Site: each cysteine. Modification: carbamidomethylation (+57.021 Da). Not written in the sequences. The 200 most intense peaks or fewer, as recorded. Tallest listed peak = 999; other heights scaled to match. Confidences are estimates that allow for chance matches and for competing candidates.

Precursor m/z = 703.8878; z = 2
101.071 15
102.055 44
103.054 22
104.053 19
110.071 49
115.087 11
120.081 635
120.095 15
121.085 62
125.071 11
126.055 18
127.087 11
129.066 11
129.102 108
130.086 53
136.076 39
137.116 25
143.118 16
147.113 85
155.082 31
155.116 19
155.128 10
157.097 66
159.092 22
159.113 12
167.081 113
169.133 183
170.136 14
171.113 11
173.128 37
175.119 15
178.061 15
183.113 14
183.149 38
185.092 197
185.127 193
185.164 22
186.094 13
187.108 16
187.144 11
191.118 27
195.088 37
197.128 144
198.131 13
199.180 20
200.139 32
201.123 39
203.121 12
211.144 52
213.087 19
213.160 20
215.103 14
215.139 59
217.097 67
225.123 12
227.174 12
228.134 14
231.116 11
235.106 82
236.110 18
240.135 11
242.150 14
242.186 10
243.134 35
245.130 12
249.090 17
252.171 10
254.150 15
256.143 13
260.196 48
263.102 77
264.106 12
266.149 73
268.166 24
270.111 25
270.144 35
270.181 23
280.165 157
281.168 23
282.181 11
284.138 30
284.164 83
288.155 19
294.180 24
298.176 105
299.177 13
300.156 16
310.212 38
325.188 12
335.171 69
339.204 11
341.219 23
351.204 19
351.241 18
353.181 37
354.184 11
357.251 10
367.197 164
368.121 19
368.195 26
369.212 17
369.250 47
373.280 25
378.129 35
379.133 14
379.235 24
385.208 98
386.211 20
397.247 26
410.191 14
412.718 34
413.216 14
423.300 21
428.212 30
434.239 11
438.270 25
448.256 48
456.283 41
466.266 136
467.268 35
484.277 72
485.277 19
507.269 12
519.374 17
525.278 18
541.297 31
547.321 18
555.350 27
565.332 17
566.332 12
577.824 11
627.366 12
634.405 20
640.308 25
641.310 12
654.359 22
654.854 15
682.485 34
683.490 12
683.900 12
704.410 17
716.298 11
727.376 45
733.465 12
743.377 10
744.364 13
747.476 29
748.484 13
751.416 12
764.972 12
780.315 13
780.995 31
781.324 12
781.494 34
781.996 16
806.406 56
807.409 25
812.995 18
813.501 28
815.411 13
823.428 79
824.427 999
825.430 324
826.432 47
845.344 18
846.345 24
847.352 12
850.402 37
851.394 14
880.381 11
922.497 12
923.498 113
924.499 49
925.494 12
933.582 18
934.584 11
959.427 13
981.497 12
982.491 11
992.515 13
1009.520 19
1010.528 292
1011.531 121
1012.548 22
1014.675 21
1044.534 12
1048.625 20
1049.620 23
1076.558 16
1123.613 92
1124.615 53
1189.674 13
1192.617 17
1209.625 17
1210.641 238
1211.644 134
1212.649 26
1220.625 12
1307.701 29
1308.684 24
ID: VPSLSVPWLQDR[Label:13C(6)15N(4)], 99%
PTMs: a heavy SILAC label on R12 | Chemical formula: C58[13C]6H101N13[15N]4O18 | Precursor error: +1.2 ppm | Bonds covered: 11 of 11 | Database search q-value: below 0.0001 | Protein match: Ribonuclease P protein subunit p38 (RPP38, P78345) | Position in protein: 200-211 | Species: Homo sapiens | Measured neutral mass: 1405.761 Da | Order not shown by the fragments: none
Fragment ions: 824.427 y6, 825.430 y6 isotope, 1010.528 y8, 1210.641 y10, 185.092 internal-PS, 185.127 y1, 169.133 a2, 280.165 internal-PSL-H2O, 197.128 b2, 466.266 b5-H2O, 1211.644 y10 isotope, 1011.531 y8 isotope, 923.498 y7, 167.081 internal-PS-H2O, 298.176 internal-PSL, 385.208 internal-PSLS, 1123.613 y9, 266.149 b3-H2O, 484.277 b5, 157.097 internal-PS-CO, 1124.615 y9 isotope, 924.499 y7 isotope, 826.432 y6 2nd isotope, 369.250 a4, 727.376 y5, 456.283 a5, 201.123 internal-SL, 173.128 internal-SL-CO, 467.268 b5-H2O isotope, 270.144 internal-SLS-H2O, 412.718 y6++, 541.297 y4, 284.138 internal-PW, 428.212 y3, 1307.701 y11, 1212.649 y10 2nd isotope, 397.247 b4, 640.308 internal-PWLQD, 379.235 b4-H2O, 281.168 internal-PSL-H2O isotope, 159.092 imm W, 386.211 internal-PSLS isotope, 485.277 b5 isotope, 288.155 internal-SLS, 525.278 internal-PWLQ, 565.332 b6-H2O, 187.108 internal-SV, 300.156 y2, 101.071 imm Q, 170.136 a2 isotope, 183.113 internal-SL-H2O, 242.150 internal-LQ, 413.216 y6++ isotope, 299.177 internal-PSL isotope, 186.094 internal-PS isotope, 198.131 b2 isotope, 256.143 internal-PW-CO, 992.515 y8-H2O, 566.332 b6-H2O isotope, 159.113 internal-SV-CO, 641.310 internal-PWLQD isotope, 925.494 y7 2nd isotope

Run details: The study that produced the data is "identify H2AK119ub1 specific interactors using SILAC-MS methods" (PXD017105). This sample is of Homo sapiens origin. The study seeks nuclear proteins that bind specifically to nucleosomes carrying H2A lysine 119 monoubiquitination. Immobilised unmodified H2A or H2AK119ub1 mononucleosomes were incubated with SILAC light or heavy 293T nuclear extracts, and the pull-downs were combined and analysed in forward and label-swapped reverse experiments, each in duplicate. Sample details: strain: HEK293T; material: nuclear extract pull-down; extract: mononucleosome pull-down, in-gel digest; bait: H2AK119ub1 mononucleosome and unmodified H2A mononucleosome mixed. The protease used was trypsin. How were the spectra acquired? On Q Exactive, using HCD.